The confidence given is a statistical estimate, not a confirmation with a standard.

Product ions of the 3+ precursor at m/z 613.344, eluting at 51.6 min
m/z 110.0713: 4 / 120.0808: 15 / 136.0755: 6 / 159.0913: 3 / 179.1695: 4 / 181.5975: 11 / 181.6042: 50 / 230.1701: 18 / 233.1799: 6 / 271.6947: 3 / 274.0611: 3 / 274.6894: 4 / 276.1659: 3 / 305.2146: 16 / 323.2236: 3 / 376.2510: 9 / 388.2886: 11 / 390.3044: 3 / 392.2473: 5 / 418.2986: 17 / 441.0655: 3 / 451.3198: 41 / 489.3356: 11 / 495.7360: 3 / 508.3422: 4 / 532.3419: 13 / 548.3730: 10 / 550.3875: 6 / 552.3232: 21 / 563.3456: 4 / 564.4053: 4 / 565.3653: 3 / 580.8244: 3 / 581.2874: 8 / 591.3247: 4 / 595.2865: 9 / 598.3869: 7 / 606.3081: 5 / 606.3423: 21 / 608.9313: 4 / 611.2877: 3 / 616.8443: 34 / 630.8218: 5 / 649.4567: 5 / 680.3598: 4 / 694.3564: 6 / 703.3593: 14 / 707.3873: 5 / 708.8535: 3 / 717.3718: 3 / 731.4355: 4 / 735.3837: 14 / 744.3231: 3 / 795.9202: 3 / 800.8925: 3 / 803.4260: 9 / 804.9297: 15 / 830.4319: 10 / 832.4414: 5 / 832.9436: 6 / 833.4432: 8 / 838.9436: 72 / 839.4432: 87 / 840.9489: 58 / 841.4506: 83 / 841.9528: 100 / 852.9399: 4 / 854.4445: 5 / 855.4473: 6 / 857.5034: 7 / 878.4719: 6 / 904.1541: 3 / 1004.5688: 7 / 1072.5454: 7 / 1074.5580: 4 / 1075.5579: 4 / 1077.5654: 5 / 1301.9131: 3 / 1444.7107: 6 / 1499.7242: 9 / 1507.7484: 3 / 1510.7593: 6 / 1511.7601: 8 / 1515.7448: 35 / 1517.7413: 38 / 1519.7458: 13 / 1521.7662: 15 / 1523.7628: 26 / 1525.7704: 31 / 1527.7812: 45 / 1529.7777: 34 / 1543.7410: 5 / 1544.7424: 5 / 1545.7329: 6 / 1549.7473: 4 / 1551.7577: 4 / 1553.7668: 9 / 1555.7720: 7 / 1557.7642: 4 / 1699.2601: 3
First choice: [TMTpro]-SVDEVFGEVVK[TMTpro] plus a sodium ion in place of a proton (+21.982 Da), site not determined
Conf.: 40%
Also possible: other, probability 60%
Observed mass: 1837.010 Da
Matched peaks: {"451.3198": "y1+", "550.3875": "y2+", "649.4567": "y3+", "857.5034": "y5+", "1004.5688": "y6+", "552.3232": "y7++", "616.8443": "y8++", "392.2473": "b1+", "606.3423": "b3+", "735.3837": "b4+", "717.3718": "b4-H2O+", "707.3873": "a4+", "120.0808": "imm. F", "305.2146": "whole tag"}

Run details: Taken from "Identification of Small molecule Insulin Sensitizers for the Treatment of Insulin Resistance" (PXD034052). The biological material was derived from Mus musculus. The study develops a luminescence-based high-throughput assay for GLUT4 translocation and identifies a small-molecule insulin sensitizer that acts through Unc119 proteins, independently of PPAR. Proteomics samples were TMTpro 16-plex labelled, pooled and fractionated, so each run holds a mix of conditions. Recorded for this sample: multiplex: pooled TMTpro-16plex channels of mixed experimental conditions. enzyme=trypsin. The peptide ions were fragmented by HCD; the mass spectrometer was Orbitrap Eclipse.